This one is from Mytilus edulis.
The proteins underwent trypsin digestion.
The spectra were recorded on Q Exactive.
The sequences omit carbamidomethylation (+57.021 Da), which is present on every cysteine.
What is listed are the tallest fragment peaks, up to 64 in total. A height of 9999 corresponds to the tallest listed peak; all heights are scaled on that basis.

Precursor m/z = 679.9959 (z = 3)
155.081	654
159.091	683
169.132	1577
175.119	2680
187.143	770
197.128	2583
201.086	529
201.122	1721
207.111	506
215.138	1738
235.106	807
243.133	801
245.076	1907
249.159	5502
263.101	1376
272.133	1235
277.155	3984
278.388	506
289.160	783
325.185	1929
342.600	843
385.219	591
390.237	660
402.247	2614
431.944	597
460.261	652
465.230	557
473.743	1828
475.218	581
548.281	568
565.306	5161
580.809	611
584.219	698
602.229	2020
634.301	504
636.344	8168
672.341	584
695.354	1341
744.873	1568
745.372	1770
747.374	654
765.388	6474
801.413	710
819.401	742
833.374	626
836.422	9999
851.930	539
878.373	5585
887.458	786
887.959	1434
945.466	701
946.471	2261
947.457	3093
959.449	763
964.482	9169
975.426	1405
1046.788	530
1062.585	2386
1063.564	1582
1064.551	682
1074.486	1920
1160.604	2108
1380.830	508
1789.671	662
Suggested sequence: LYLEDEDPVQAEAYINR (confidence 0.99)
Mods: none
Theoretical neutral mass: 2036.9691 Da
Error: -1.6 ppm
From protein: COP9 signalosome complex subunit 4 (MEDL_24758, A0A8S3RWI4)
Precursor neutral mass: 2036.966 Da
Residues the ladder does not order: L1-Y2, E4-D5, E6-D7
Peak labels:
169.13,internal PV-28
175.12,y1
197.13,internal PV
201.09,internal AE
207.11,internal AY-28
215.14,internal LE-28
235.11,internal AY
243.13,internal LE
245.08,internal ED
249.16,a2
272.13,y2-17
277.16,b2
289.16,y2
325.19,internal PVQ
385.22,y3-17
390.24,b3
402.25,y3
473.74,y8-18^2
548.28,y4-17
565.31,y4
580.81,y10^2
634.30,b5
636.34,y5
747.37,y6-18
765.39,y6
819.40,y7-17
836.42,y7
878.37,b7
946.47,y8-18
947.46,y8-17
964.48,y8
975.43,b8
1063.56,y9
1074.49,b9
1160.60,y10